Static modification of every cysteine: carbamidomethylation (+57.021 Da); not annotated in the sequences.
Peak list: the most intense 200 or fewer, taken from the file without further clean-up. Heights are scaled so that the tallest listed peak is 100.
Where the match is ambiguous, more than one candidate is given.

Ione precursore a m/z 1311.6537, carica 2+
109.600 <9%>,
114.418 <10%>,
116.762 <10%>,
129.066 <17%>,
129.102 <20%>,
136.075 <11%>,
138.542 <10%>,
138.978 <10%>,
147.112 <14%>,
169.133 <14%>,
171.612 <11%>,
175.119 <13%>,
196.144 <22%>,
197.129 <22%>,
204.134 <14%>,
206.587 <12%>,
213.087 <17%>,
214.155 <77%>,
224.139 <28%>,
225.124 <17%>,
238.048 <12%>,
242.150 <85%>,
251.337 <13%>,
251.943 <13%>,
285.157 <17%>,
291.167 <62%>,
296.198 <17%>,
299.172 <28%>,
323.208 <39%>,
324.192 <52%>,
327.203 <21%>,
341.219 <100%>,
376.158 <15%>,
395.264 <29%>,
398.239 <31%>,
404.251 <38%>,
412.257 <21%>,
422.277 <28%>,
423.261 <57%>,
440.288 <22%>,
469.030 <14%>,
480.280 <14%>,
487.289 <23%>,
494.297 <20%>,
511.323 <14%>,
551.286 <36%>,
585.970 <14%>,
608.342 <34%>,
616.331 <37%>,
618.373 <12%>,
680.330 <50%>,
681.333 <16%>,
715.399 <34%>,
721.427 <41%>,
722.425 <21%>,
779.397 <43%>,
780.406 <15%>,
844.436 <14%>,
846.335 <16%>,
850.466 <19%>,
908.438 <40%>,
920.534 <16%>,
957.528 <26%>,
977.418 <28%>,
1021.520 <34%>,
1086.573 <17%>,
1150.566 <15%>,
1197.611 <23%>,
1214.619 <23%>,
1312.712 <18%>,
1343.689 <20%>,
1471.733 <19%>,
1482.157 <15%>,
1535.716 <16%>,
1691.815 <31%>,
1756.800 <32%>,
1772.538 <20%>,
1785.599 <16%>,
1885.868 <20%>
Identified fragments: y1 +K at 147.11 | y2 +G at 204.13 | y3 +S at 291.17 | y4 +I at 404.25 | y5 +M[Oxidation] at 551.29 | y6 +E at 680.33 | y7 +V at 779.40 | y8 +E at 908.44 | y9 +L at 1021.52 | y10 +E at 1150.57 | y13 +QEQ at 1535.72 | b2 +QI at 242.15 | b3 +V at 341.22 | b4 +V at 440.29 | b5 +A at 511.32 | y1-H2O at 129.10 | y5-CH4SO at 487.29 | y6-CH4SO at 616.33 | y7-CH4SO at 715.40 | y8-CH4SO at 844.44 | y9-CH4SO at 957.53 | y10-CH4SO at 1086.57 | y11-CH4SO at 1214.62 | y13-CH4SO at 1471.73 | y15-CH4SO at 1691.82 | b2-H2O at 224.14 | b2-NH3 at 225.12 | b3-H2O at 323.21 | b3-NH3 at 324.19 | b4-H2O at 422.28 | b4-NH3 at 423.26 | b5-NH3 at 494.30 | b6-NH3 at 608.34 | b7-NH3 at 721.43 | b8-NH3 at 850.47 | a2 at 214.16 | internal VAN at 285.16 | internal ANL at 299.17 | internal VANL at 398.24 | imm Y at 136.08 | y6 isotope at 681.33 | b7-NH3 isotope at 722.43 | y7 isotope at 780.41
Best hit: QIVVANLEGYQEQELEVEM[Oxidation]ISGK
Match confidence: 0.99
Formula: C113H184N28O41S
Monoisotopic mass: 2621.2894 Da
Explained intensity: 70%
Measured neutral mass: 2621.293 Da

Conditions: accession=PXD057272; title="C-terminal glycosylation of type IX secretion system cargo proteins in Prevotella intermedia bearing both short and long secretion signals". The sample was sourced from Prevotella intermedia ATCC 25611 = DSM 20706. Sample details: strain: ATCC 25611; medium: brain-heart infusion and tryptic soy broth with hemin, vitamin K and cysteine; time: 24 h growth. The digestion used trypsin. Acquired on Orbitrap Fusion Lumos.